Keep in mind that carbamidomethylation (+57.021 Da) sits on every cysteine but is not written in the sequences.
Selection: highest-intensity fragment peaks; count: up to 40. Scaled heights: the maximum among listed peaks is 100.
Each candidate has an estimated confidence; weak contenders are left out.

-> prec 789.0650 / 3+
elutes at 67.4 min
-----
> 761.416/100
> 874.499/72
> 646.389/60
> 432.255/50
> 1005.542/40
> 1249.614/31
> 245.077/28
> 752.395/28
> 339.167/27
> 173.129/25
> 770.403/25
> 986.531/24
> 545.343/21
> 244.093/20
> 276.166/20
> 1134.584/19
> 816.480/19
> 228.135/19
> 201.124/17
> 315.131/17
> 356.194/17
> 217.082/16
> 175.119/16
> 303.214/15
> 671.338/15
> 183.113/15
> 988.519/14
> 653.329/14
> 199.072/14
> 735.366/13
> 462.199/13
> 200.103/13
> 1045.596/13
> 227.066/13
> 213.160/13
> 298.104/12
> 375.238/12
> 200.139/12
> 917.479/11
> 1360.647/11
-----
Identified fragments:
* 175.119 = y1 +R
* 276.166 = y2 +T
* 375.238 = y3 +V
* 432.255 = y4 +G
* 545.343 = y5 +I
* 646.389 = y6 +T
* 761.416 = y7 +D
* 874.499 = y8 +I
* 1005.542 = y9 +M
* 1134.584 = y10 +E
* 1249.614 = y11 +D
* 228.135 = b2 +QV
* 356.194 = b3 +Q
* 671.338 = b6 +VDT
* 770.403 = b7 +V
* 917.479 = b8 +F
* 988.519 = b9 +A
* 1360.647 = b12 +QDE
* 339.167 = b3-NH3
* 653.329 = b6-H2O
* 752.395 = b7-H2O
* 200.139 = a2
* 173.129 = int(TV-CO)
* 183.113 = int(TV-H2O)
* 199.072 = int(DT-H2O)
* 200.103 = int(AQ)
* 201.124 = int(TV)
* 217.082 = int(DT)
* 227.066 = int(DE-H2O)
* 244.093 = int(QD)
* 245.077 = int(DE)
* 315.131 = int(AQD)
* 462.199 = int(FAQD)
Likeliest peptide: QVQVDTVFAQDEMIDTIGVTR 99%
Monoisotopic mass: 2364.1631 Da; Precursor error: +4.2 ppm; Intensity explained: 88%; Bonds covered: 17 of 20; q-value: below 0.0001

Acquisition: Proteins were digested with trypsin. Fragmentation mode: HCD.